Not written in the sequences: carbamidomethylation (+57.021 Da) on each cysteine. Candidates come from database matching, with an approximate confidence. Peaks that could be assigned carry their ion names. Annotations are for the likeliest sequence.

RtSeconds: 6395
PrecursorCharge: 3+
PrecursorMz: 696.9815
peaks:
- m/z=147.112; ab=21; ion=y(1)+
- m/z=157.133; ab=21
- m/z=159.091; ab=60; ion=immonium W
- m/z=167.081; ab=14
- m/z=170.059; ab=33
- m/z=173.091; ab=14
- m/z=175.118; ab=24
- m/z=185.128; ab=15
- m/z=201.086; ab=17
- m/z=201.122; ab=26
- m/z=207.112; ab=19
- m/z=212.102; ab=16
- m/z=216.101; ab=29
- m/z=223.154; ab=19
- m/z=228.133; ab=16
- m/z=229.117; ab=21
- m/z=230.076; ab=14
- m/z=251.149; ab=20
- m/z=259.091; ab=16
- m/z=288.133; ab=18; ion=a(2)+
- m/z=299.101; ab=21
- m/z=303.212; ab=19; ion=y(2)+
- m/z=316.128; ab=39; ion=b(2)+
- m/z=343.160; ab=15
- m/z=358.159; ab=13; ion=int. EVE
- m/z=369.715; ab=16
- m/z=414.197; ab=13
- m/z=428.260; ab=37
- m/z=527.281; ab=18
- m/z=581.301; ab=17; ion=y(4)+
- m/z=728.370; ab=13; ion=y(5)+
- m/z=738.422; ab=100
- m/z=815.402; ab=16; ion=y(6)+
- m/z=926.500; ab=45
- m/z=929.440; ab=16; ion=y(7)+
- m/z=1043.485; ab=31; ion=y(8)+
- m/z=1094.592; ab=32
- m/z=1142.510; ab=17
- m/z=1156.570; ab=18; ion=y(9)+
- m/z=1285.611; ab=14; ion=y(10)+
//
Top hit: WEVEEMELNNSFYDRK
Conf.: confident
Runners-up: none
Modifications: none
Elemental formula: C92H133N23O31S
Calculated monoisotopic mass: 2087.9259 Da
Mass error: -1.5 ppm
Intensity explained: 31%
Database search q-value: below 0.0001
Organism: Sparus aurata
Order not shown by the fragments: W1-E2, V3-M6, Y13-D14
Apparently also in the isolation window: ALDNILNDQPASTPNVPGVR/3 at m/z 697.70, with 175.118 -> y(1)+, 185.128 -> b(2)+, 414.197 -> b(4)+, 428.260 -> y(4)+, 527.281 -> b(5)+, 738.422 -> y(7)+, 926.500 -> y(9)+, 1094.592 -> y(11)+

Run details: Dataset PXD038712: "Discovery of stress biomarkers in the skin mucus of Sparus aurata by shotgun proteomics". The sample originates from Sparus aurata. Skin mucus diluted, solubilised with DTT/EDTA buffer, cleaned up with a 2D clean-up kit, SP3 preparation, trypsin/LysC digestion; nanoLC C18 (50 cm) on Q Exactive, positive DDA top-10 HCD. Sample details: material: skin mucus; treatment: hypoxia. Proteins were proteolysed with trypsin. Instrument: Q Exactive.